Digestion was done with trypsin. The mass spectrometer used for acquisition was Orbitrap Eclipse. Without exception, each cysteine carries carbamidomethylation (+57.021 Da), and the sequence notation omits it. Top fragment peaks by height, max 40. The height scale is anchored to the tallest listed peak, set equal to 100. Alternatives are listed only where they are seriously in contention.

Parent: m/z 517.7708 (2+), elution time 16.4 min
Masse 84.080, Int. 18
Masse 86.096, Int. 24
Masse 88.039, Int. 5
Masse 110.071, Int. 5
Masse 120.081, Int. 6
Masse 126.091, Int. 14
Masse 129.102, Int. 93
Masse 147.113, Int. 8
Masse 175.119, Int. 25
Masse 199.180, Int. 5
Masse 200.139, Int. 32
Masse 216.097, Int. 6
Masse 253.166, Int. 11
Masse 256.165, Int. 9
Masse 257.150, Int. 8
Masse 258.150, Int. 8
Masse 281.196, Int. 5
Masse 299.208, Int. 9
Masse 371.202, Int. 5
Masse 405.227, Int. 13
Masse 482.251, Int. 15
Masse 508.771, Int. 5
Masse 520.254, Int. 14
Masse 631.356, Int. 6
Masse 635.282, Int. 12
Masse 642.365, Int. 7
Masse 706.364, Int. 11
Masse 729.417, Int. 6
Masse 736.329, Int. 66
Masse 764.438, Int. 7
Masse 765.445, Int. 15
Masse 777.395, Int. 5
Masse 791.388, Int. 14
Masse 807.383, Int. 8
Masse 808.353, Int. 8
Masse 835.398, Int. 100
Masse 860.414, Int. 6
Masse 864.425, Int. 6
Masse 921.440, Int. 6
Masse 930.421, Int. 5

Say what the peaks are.
y(1) 175.119
y(3) 405.227
y(4) 520.254
y(5) 635.282
y(6) 736.329
y(7) 835.398
y(8)^2 482.251
b(2) 200.139
b(3) 299.208
b(8) 860.414
b(3)-18 281.196
Imm-K-17 84.080
Imm-D 88.039

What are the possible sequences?
AKVTDDMVR
Reliability: 99%
Competing matches: n/a

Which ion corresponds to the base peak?
m/z 835.398, ion y(7), the last 7 residues (VTDDMVR), charge 1+.